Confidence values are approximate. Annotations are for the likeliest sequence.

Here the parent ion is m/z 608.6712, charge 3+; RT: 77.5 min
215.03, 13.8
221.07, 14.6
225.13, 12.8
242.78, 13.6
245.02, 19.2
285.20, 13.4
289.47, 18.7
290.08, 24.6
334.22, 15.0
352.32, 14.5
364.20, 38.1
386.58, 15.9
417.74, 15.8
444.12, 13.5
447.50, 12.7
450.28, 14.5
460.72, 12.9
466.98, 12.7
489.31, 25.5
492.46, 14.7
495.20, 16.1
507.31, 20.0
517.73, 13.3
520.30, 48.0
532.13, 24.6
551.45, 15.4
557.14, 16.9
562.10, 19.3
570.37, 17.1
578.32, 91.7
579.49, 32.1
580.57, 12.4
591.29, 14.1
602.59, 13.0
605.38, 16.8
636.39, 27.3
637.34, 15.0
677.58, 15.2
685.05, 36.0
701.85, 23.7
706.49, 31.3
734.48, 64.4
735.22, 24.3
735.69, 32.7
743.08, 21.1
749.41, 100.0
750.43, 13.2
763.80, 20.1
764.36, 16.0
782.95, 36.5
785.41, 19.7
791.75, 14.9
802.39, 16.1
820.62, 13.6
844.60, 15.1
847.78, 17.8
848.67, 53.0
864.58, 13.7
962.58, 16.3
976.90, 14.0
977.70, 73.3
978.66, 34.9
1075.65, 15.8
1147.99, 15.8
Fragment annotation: y5 (578.32), y6 +V (677.58), y7 +G (734.48), y10 +VEL (1075.65), b7 (636.39), b8 +L (749.41), b9 +V (848.67), b10 +E (977.70), y2 or b2 (215.03), b3-H2O or y3-H2O (334.22), y3 or b3 (352.32), b7 isotope (637.34), b8 isotope (750.43), b10 isotope (978.66)
ID: TIHGGIGLVELGVPEHPV
Certainty: very strong, 99%
Chemical formula: C83H134N22O24 | Intensity explained: 36% | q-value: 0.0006 | Termini: one end was not made by the enzyme

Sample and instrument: organism=Arabidopsis thaliana. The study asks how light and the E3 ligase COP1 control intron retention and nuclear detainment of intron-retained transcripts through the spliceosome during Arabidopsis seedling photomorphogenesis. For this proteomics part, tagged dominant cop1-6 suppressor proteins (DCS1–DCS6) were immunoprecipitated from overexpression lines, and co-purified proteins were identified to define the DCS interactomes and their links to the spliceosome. Enzyme used for proteolysis: trypsin. Setup: Orbitrap Fusion, HCD. Fragment masses are of low resolution, good to about 0.5 m/z.